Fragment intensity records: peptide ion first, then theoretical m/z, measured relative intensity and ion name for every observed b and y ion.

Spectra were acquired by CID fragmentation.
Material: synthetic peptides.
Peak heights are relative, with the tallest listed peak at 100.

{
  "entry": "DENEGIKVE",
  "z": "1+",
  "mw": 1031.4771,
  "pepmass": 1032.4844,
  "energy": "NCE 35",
  "data": [[359.120, 1, "b3"], [375.224, 11, "y3"], [488.162, 4, "b4"], [488.308, 4, "y4"], [545.184, 13, "b5"], [545.329, 13, "y5"], [658.268, 22, "b6"], [674.372, 3, "y6"], [786.363, 6, "b7"], [788.415, 12, "y7"], [885.431, 100, "b8"], [917.457, 24, "y8"]]
}

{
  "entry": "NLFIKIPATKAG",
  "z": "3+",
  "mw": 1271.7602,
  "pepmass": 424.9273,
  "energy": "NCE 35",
  "data": [[138.089, 1, "y3 2+"], [147.076, 1, "y2"], [224.132, 1, "y5 2+"], [228.134, 14, "b2"], [272.658, 23, "y6 2+"], [275.171, 1, "y3"], [308.694, 1, "b5 2+"], [329.200, 1, "y7 2+"], [365.237, 3, "b6 2+"], [375.203, 7, "b3"], [376.219, 3, "y4"], [393.248, 4, "y8 2+"], [413.763, 7, "b7 2+"], [447.256, 1, "y5"], [449.281, 1, "b8 2+"], [449.790, 19, "y9 2+"], [488.287, 2, "b4"], [523.324, 100, "y10 2+"], [544.309, 10, "y6"], [563.853, 1, "b10 2+"], [579.866, 1, "y11 2+"], [599.371, 1, "b11 2+"], [616.382, 3, "b5"], [657.393, 1, "y7"], [729.466, 6, "b6"], [785.488, 1, "y8"]]
}

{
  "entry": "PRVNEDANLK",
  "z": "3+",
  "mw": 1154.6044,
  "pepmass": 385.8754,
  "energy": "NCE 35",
  "data": [[127.584, 1, "b2 2+"], [130.602, 6, "y2 2+"], [147.113, 9, "y1"], [177.118, 1, "b3 2+"], [187.624, 2, "y3 2+"], [223.142, 2, "y4 2+"], [234.140, 18, "b4 2+"], [254.161, 30, "b2"], [260.197, 11, "y2"], [280.656, 4, "y5 2+"], [298.661, 68, "b5 2+"], [345.177, 1, "y6 2+"], [353.230, 13, "b3"], [356.175, 100, "b6 2+"], [374.240, 71, "y3"], [391.693, 5, "b7 2+"], [402.198, 1, "y7 2+"], [445.277, 76, "y4"], [448.715, 14, "b8 2+"], [451.733, 9, "y8 2+"], [467.272, 28, "b4"], [505.257, 4, "b9 2+"], [529.783, 20, "y9 2+"], [560.304, 66, "y5"], [596.315, 11, "b5"], [689.346, 11, "y6"], [711.342, 4, "b6"], [782.379, 2, "b7"], [803.389, 2, "y7"], [896.422, 5, "b8"], [902.458, 1, "y8"], [1009.506, 1, "b9"]]
}

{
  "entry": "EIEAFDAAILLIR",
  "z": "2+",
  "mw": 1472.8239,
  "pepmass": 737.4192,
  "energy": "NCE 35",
  "data": [[243.134, 40, "b2"], [288.203, 16, "y2"], [372.177, 4, "b3"], [401.287, 45, "y3"], [443.214, 5, "b4"], [514.371, 95, "y4"], [516.316, 2, "y9 2+"], [551.835, 5, "y10 2+"], [590.282, 18, "b5"], [616.356, 7, "y11 2+"], [627.455, 30, "y5"], [672.898, 12, "y12 2+"], [698.492, 46, "y6"], [705.309, 44, "b6"], [769.529, 27, "y7"], [776.346, 9, "b7"], [847.383, 14, "b8"], [884.556, 54, "y8"], [960.467, 36, "b9"], [1031.625, 40, "y9"], [1073.551, 33, "b10"], [1102.662, 13, "y10"], [1186.635, 32, "b11"], [1231.704, 100, "y11"], [1299.719, 18, "b12"]]
}